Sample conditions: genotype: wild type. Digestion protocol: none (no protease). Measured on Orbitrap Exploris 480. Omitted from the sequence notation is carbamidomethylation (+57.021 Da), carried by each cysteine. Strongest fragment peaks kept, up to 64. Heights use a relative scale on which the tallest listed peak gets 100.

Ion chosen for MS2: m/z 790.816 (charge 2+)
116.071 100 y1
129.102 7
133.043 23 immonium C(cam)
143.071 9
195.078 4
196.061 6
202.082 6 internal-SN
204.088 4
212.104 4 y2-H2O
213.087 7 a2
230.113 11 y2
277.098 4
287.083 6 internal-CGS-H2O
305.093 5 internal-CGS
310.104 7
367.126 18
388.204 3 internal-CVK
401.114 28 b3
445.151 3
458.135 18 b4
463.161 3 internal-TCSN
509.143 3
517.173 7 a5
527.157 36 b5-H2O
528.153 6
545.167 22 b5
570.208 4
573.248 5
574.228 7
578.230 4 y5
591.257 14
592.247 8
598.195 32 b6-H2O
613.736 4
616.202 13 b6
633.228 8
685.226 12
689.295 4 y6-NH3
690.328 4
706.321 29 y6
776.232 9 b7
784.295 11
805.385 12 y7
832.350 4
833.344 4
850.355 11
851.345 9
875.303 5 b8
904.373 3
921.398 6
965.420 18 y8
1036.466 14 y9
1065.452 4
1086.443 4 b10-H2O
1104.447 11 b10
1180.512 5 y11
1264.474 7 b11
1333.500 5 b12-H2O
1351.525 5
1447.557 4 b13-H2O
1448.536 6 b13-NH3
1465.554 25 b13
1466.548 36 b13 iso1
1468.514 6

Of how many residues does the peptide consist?
Length: 14 residues.

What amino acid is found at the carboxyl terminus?
P = proline.

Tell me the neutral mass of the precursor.
The m/z less the proton mass (1.00728), all multiplied by 2, is 1579.617 Da.

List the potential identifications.
(-17.03)-QECGSACVKTCSNP (confidence 0.99)